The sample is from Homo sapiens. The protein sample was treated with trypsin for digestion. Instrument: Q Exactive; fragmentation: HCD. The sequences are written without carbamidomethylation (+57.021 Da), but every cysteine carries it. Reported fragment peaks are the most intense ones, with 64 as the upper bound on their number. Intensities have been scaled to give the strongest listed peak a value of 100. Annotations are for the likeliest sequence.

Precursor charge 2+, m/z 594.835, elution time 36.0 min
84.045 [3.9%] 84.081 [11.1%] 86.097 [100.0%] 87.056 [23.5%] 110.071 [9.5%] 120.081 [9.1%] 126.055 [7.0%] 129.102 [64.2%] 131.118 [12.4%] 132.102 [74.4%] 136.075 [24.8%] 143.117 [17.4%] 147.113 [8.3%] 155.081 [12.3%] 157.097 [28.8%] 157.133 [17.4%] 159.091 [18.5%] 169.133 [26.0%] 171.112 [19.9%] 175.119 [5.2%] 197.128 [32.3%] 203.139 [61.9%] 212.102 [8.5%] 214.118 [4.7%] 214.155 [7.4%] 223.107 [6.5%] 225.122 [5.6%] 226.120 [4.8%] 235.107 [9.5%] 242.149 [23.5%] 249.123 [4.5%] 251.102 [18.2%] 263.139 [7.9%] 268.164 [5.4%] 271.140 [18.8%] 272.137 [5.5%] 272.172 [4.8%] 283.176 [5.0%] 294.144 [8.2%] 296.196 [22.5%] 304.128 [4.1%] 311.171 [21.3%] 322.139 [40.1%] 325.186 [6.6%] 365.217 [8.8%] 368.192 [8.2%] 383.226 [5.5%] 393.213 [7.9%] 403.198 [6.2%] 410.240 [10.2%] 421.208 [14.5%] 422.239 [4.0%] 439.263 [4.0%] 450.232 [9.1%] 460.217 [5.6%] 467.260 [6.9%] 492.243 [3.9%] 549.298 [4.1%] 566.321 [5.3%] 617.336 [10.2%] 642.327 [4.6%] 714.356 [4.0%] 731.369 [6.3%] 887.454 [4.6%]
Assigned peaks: 132.102 is y1+ +L; 203.139 is y2+ +A; 157.097 is b2+ +GV; 271.140 is b3+ +N; 368.192 is b4+ +P; 467.260 is b5+ +V; 887.454 is b9+; 450.232 is b5-NH3+; 549.298 is b6-NH3+; 129.102 is a2+; 439.263 is a5+; 143.117 is internal AV-CO; 169.133 is internal PV-CO; 171.112 is internal AV; 197.128 is internal PV; 212.102 is internal NP; 214.118 is internal VN; 223.107 is internal SY-CO; 235.107 is internal YA; 242.149 is internal AVA; 251.102 is internal SY; 296.196 is internal PVV; 304.128 is internal SYA-H2O; 311.171 is internal VNP; 322.139 is internal SYA; 383.226 is internal PVVS; 410.240 is internal VNPV; 421.208 is internal VSYA; 86.097 is imm. L/I; 87.056 is imm. N; 136.075 is imm. Y
Best match: GVNPVVSYAVAL
Confidence: near certain
Other possibilities: n/a
Molecular formula: C55H89N13O16 | Monoisotopic mass: 1187.6550 Da | Backbone bonds with an ion: 7 of 11 | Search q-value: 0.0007 | Neutral mass: 1187.655 Da | Peptide ends: one end was not made by the enzyme | Stretches of unproven order: G1-V2, V6-A9